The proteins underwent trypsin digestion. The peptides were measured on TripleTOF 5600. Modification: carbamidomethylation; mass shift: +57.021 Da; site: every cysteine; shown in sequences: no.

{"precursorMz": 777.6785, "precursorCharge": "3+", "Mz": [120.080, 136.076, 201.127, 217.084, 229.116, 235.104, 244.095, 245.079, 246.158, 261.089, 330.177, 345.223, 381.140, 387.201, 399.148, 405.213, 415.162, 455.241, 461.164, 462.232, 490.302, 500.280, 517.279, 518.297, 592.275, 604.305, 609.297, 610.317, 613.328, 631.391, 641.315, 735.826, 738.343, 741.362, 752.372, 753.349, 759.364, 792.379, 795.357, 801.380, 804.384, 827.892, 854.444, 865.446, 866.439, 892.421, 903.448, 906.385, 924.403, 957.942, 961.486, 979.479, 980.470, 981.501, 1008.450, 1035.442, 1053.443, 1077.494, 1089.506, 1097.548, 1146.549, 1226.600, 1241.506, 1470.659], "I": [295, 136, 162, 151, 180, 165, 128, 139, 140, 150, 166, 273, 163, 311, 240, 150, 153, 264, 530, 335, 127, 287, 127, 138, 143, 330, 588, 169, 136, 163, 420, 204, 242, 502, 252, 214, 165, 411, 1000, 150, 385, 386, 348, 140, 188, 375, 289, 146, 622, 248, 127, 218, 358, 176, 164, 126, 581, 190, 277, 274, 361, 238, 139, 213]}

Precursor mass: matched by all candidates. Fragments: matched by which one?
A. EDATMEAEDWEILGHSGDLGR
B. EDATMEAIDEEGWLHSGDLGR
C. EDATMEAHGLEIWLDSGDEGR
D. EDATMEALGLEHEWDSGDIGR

EDATMEAIDEEGWLHSGDLGR, candidate B.

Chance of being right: 99%
Fragment ions:
y7 741.362
y14^2 792.379
y15^2 827.892
y16^2 892.421
y8 854.444
y6 604.305
y10 1097.548
y3 345.223
y17^2 957.942
b4-H2O 399.148
y11 1226.600
y13 1470.659
y13^2 735.826
y18^2 1008.450
a2 217.084
b2 245.079
y5 517.279
Likely co-fragmented peptide: AFVHWYVGEGMEEGEFSEAR [z=3] - y2 246.158, b4 455.241, y4 462.232, y5 609.297, b5 641.315, y6 738.343, y7 795.357, b6 804.384, b7 903.448, y8 924.403, y9 1053.443, y11 1241.506